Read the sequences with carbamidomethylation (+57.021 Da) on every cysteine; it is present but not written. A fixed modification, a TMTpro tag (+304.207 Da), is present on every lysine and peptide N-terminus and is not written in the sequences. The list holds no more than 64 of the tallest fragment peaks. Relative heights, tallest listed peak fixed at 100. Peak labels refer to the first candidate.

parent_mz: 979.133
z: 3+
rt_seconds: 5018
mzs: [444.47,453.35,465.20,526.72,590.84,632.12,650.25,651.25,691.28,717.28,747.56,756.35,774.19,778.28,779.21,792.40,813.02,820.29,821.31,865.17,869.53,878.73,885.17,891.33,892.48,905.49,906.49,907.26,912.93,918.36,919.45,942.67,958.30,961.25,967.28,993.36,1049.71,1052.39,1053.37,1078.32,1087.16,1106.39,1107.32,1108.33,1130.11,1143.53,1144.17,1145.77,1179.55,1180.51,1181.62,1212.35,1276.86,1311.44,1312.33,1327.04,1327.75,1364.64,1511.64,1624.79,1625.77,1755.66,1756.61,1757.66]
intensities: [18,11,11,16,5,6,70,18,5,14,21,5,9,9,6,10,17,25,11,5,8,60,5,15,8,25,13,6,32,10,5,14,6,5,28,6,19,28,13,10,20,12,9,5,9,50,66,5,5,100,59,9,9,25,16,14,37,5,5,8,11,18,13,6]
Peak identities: 650.25 y5, 820.29 y7, 891.33 y8, 1311.44 y12, 1755.66 y16, 878.73 y16^2+, 942.67 y17^2+, 465.20 b1, 691.28 b3, 792.40 b4, 905.49 b5, 453.35 b5^2+, 1052.39 b6, 526.72 b6^2+, 1180.51 b7, 590.84 b7^2+, 1364.64 b9, 1511.64 b10, 756.35 b10^2+, 1624.79 b11, 813.02 b11^2+, 1087.16 b17^2+, 1143.53 b18^2+, 1212.35 b19^2+, 1276.86 b20^2+, 1327.04 b21^2+, 632.12 y5-18, 869.53 y16-18^2+, 1049.71 b16-18^2+, 651.25 y5 isotope, 821.31 y7 isotope, 892.48 y8 isotope, 906.49 b5 isotope, 1053.37 b6 isotope, 1181.62 b7 isotope, 1312.33 y12 isotope, 1756.61 y16 isotope
First choice: CPETLFQPSFIGM(ox)ESAGIHETTY
ID confidence: very strong, 99%
Alternative assignments: none
Matched intensity: 68%
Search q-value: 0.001
Precursor neutral mass: 2934.377 Da
Peptide ends: one end was not made by the enzyme

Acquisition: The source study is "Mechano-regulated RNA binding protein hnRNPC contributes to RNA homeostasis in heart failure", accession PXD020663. The material is from Homo sapiens. The protease used was trypsin. The instrument was Orbitrap Fusion Lumos, and the fragmentation method was CID. Fragment masses are of low resolution, good to about 0.5 m/z.